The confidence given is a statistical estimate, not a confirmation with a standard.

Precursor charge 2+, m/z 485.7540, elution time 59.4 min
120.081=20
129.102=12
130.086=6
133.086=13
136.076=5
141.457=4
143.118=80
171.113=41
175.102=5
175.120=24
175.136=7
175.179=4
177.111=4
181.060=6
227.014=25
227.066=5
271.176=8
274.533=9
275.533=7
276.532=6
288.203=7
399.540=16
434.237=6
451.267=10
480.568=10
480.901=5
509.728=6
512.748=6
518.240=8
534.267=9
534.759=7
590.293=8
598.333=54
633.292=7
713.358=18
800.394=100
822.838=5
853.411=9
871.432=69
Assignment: VASDFYLR
Probability: 99%
Mods: none
Chemical formula: C45H67N11O13
Monoisotopic mass: 969.4920 Da
Precursor error: +1.5 ppm
Explained intensity: 68%
Backbone bonds with an ion: 7 of 7
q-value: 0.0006
Measured neutral mass: 969.493 Da
Specificity: one end was not made by the enzyme
Matched peaks:
  120.08 imm(F)
  136.08 imm(Y)
  143.12 a2
  171.11 b2
  175.12 y1
  271.18 y2-NH3
  288.20 y2
  434.24 y3-NH3
  451.27 y3
  598.33 y4
  713.36 y5
  800.39 y6
  871.43 y7

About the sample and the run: organism=Homo sapiens. For digestion, trypsin was used. Fragmentation by HCD; spectra measured on Orbitrap Exploris 480.